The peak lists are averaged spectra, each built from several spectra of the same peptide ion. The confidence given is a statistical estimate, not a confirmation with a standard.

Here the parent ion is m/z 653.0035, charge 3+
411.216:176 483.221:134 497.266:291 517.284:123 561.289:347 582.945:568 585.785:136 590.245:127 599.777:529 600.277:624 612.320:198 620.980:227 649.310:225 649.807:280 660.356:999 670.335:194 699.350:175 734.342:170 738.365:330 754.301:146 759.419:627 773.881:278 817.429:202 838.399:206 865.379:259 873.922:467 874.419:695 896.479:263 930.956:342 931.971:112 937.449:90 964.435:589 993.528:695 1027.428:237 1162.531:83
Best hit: PLAEAHDMVPHVVESIGR
Confidence: near certain, 99%
Mods: none; Monoisotopic mass: 1955.9887 Da; Backbone bonds with an ion: 11 of 17
Annotated peaks: 660.356 y6 | 993.528 y9 | 874.419 y16++ 13C | 759.419 y7 | 600.277 b11++ 13C | 964.435 b9 | 582.945 y16+++ | 599.777 b11++ | 873.922 y16++ | 561.289 y5 | 738.365 y13++ | 497.266 y9++ | 649.807 b12++ 13C | 773.881 y14++ | 896.479 y8 | 865.379 b8 | 649.310 b12++ | 838.399 y15++ | 612.320 y11++ | 411.216 b4 | 734.342 b7

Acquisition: Sampled organism(s): Zea mays. Precursors were fragmented using CID.